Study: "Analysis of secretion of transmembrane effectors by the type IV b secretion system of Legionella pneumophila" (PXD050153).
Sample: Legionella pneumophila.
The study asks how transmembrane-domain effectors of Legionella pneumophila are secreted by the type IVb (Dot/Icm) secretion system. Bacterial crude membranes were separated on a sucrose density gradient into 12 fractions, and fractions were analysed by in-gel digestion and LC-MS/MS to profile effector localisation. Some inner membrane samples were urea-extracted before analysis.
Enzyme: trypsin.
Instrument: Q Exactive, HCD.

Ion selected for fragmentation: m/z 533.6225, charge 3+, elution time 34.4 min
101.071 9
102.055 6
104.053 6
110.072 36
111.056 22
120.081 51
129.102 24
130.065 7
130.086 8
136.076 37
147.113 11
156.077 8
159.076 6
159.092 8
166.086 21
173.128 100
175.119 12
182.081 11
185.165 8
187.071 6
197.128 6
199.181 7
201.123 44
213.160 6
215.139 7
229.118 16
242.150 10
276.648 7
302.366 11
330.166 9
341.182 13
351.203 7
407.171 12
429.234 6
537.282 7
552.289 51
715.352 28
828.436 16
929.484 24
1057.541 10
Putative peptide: SLEVIQTLYPE[Methyl]HR
Match probability: 85%
Chemical formula: C72H115N19O22
Calculated monoisotopic mass: 1597.8464 Da
Precursor mass error: -0.5 ppm
Intensity explained: 65%
Cleavages seen: 9 of 12
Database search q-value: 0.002
Measured neutral mass: 1597.846 Da
Stretches of unproven order: S1-L2, P10-H12
Peak labels:
101.071 9 imm(Q)
102.055 6 imm(E)
104.053 6 ?
110.072 36 imm(H)
111.056 22 ?
120.081 51 ?
129.102 24 ?
130.065 7 ?
130.086 8 ?
136.076 37 imm(Y)
147.113 11 ?
156.077 8 ?
159.076 6 ?
159.092 8 ?
166.086 21 ?
173.128 100 a2+
175.119 12 y1+
182.081 11 ?
185.165 8 internal VI-CO
187.071 6 ?
197.128 6 internal TL-H2O
199.181 7 ?
201.123 44 b2+
213.160 6 internal VI
215.139 7 internal TL
229.118 16 internal EV
242.150 10 internal IQ
276.648 7 y4++
302.366 11 ?
330.166 9 b3+
341.182 13 ?
351.203 7 ?
407.171 12 ?
429.234 6 b4+
537.282 7 ?
552.289 51 y4+
715.352 28 y5+
828.436 16 y6+
929.484 24 y7+
1057.541 10 y8+